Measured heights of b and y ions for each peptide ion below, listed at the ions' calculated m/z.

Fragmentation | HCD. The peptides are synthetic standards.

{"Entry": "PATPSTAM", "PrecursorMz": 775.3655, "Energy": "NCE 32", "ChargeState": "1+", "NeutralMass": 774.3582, "m_z": [150.058,169.097,221.095,270.145,322.143,409.175,454.230,506.228,555.277,607.276,626.314], "intensity": [70,300,70,320,110,80,80,999,60,180,80], "annotation": ["y1","b2","y2","b3","y3","y4","b5","y5","b6","y6","b7"]}

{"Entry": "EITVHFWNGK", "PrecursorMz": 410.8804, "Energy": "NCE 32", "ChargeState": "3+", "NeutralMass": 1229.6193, "m_z": [147.113,204.134,243.134,318.177,326.166,394.696,444.230,494.754,504.257,551.296,651.325,788.384,887.452], "intensity": [120,140,10,170,70,999,120,200,210,20,490,280,10], "annotation": ["y1","y2","b2","y3","y5^2","y6^2","y7^2","y8^2","y4","y9^2","y5","y6","y7"]}

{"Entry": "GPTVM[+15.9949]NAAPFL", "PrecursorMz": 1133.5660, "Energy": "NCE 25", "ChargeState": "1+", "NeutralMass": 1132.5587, "m_z": [355.198,376.223,447.260,502.233,616.276,632.340,687.313,758.350,779.376,855.403,1002.471], "intensity": [20,120,40,40,70,20,180,999,70,40,170], "annotation": ["b4","y3","y4","b5","b6","y6","b7","b8","y7","b9","b10"]}

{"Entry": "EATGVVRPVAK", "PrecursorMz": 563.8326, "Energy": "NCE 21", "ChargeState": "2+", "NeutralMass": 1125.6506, "m_z": [147.113,201.087,218.150,302.135,359.156,413.269,414.271,458.225,463.793,490.780,499.311,557.293,570.372,669.441,713.394,768.509,825.531,909.515,926.578,980.552], "intensity": [250,240,180,110,80,120,210,270,999,90,470,80,230,569,180,110,350,180,300,330], "annotation": ["y1","b2","y2","b3","b4","y8^2","y4","b5","y9^2","b10^2","y10^2","b6","y5","y6","b7","y7","y8","b9","y9","b10"]}

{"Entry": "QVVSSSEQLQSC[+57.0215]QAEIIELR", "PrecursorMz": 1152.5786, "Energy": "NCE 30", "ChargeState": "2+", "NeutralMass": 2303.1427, "m_z": [175.119,228.134,288.203,327.203,414.235,417.246,530.330,643.414,717.341,772.456,843.493,845.400,958.484,971.552,1131.583,1218.615,1346.673,1459.757,1587.816,1716.859,1803.891,1977.955], "intensity": [220,430,330,260,40,410,420,340,70,140,230,50,110,210,330,999,819,420,250,50,100,60], "annotation": ["y1","b2","y2","b3","b4","y3","y4","y5","b7","y6","y7","b8","b9","y8","y9","y10","y11","y12","y13","y14","y15","y17"]}

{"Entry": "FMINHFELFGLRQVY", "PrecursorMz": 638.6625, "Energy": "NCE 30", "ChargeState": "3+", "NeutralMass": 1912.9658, "m_z": [182.081,279.116,281.150,392.200,409.208,441.745,460.210,516.752,565.309,643.302,704.872,735.415,753.390,761.894,817.419,818.436,866.953,882.483,883.956,919.413,995.567,1032.497,1124.610,1271.678], "intensity": [999,100,50,30,40,90,90,40,130,90,130,839,150,110,440,559,400,400,220,240,100,280,60,40], "annotation": ["y1","b2","y2","b3","y3","y7^2","b7^2","b8^2","y4","b5","y11^2","y6","b12^2","y12^2","b13^2","y13^2","b14^2","y7","y14^2","b7","y8","b8","y9","y10"]}

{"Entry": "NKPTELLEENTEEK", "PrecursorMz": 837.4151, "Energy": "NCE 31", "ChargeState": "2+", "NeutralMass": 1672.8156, "m_z": [147.113,243.145,276.155,340.198,405.198,506.246,570.288,620.289,683.372,716.346,749.331,780.394,796.456,878.374,925.499,991.458,1054.542,1104.542,1233.584,1334.632,1398.675,1431.685], "intensity": [100,360,160,30,60,100,50,220,140,220,240,100,30,330,20,340,20,220,140,160,10,999], "annotation": ["y1","b2","y2","b3","y3","y4","b5","y5","b6","y12^2","y6","y13^2","b7","y7","b8","y8","b9","y9","y10","y11","b12","y12"]}